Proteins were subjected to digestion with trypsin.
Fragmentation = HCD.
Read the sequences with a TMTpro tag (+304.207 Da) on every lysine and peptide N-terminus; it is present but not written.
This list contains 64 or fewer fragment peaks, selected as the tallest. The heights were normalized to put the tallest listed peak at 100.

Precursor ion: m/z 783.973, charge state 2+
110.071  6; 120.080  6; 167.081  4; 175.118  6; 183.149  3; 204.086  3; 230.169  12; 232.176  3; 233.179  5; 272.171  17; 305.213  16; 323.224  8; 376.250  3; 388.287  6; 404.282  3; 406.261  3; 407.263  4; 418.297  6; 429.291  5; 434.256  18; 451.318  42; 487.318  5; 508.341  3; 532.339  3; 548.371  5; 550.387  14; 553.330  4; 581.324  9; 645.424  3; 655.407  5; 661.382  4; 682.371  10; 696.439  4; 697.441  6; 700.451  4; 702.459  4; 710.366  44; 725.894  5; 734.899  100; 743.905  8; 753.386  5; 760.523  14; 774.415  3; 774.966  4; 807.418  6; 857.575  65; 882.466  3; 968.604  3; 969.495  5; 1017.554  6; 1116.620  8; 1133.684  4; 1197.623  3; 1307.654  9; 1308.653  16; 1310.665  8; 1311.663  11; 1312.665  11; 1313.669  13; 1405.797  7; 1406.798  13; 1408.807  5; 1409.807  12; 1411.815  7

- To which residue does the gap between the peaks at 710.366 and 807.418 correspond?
  Here the gap is 97.052, a match for proline (P) with its residue mass of 97.053.

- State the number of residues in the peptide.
  8 amino acid residues.

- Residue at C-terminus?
  K, lysine.

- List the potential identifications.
  EFEPPIVK
Probability correct: 99%

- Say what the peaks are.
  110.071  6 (unassigned); 120.080  6 (immonium F); 167.081  4 (unassigned); 175.118  6 (unassigned); 183.149  3 (unassigned); 204.086  3 (unassigned); 230.169  12 (unassigned); 232.176  3 (unassigned); 233.179  5 (unassigned); 272.171  17 (unassigned); 305.213  16 (tag ion); 323.224  8 (unassigned); 376.250  3 (unassigned); 388.287  6 (unassigned); 404.282  3 (unassigned); 406.261  3 (a1); 407.263  4 (PPIV internal); 418.297  6 (unassigned); 429.291  5 (y5^2+); 434.256  18 (b1); 451.318  42 (y1); 487.318  5 (unassigned); 508.341  3 (unassigned); 532.339  3 (unassigned); 548.371  5 (unassigned); 550.387  14 (y2); 553.330  4 (a2); 581.324  9 (b2); 645.424  3 (unassigned); 655.407  5 (unassigned); 661.382  4 (unassigned); 682.371  10 (a3); 696.439  4 (unassigned); 697.441  6 (unassigned); 700.451  4 (unassigned); 702.459  4 (unassigned); 710.366  44 (b3); 725.894  5 (unassigned); 734.899  100 (unassigned); 743.905  8 (unassigned); 753.386  5 (unassigned); 760.523  14 (y4); 774.415  3 (unassigned); 774.966  4 (prec-18^2+); 807.418  6 (b4); 857.575  65 (y5); 882.466  3 (unassigned); 968.604  3 (y6-18); 969.495  5 (unassigned); 1017.554  6 (b6); 1116.620  8 (b7); 1133.684  4 (y7); 1197.623  3 (unassigned); 1307.654  9 (unassigned); 1308.653  16 (unassigned); 1310.665  8 (unassigned); 1311.663  11 (unassigned); 1312.665  11 (unassigned); 1313.669  13 (unassigned); 1405.797  7 (unassigned); 1406.798  13 (unassigned); 1408.807  5 (unassigned); 1409.807  12 (unassigned); 1411.815  7 (unassigned)

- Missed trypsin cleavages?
  There are none.

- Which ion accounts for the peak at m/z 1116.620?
  Assignment for m/z 1116.620: b7, i.e. the first 7 residues (EFEPPIV), charge 1+.

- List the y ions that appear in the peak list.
  y1, y2, y4, y5 and y7.

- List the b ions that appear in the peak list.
  b1, b2, b3, b4, b6 and b7.